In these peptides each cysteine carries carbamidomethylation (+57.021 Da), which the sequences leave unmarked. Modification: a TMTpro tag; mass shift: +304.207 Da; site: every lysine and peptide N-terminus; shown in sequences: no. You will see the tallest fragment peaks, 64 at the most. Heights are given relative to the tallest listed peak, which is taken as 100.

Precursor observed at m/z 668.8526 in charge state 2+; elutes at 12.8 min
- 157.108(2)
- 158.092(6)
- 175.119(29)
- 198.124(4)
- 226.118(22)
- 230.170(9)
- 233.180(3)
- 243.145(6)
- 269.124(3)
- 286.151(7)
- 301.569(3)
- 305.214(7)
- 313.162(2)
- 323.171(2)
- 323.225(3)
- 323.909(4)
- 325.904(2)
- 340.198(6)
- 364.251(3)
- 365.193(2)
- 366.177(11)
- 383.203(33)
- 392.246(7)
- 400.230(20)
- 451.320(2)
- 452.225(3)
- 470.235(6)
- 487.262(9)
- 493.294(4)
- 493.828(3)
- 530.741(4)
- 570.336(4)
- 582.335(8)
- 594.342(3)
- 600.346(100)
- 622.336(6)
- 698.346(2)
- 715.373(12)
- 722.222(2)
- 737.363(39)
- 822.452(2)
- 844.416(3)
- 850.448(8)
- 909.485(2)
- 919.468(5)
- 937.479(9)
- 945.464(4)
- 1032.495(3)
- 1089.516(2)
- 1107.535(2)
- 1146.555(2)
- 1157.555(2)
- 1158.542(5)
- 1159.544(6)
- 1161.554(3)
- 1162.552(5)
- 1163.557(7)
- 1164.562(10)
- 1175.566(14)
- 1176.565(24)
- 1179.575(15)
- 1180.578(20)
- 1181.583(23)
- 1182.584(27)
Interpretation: STEDLSPQR
Estimated confidence: 99%
Formula: C49[13C]7H94N14[15N]2O21
Monoisotopic mass: 1335.6955 Da
Precursor mass error: -3.6 ppm
Bond coverage: 7 of 8
Precursor neutral mass: 1335.691 Da
Order not fixed by the main ion series: P7-Q8
Fragment assignments:
- 600.346: y5
- 737.363: b4
- 383.203: y3-NH3
- 175.119: y1
- 226.118: internal PQ
- 400.230: y3
- 715.373: y6
- 937.479: b6
- 487.262: y4
- 850.448: b5
- 582.335: y5-H2O
- 392.246: b1
- 305.214: tag ion
- 286.151: y2-NH3
- 158.092: y1-NH3
- 470.235: y4-NH3
- 622.336: b3
- 919.468: b6-H2O
- 945.464: y8
- 493.294: b2
- 198.124: internal PQ-CO
- 844.416: y7
- 364.251: a1
- 594.342: a3
- 909.485: a6
- 157.108: y1-H2O
- 698.346: y6-NH3
- 822.452: a5

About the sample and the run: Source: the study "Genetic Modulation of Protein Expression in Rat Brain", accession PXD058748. Source organism: Rattus norvegicus. Cleavage enzyme: trypsin. The instrument in this experiment was Orbitrap Fusion; ions were fragmented by HCD.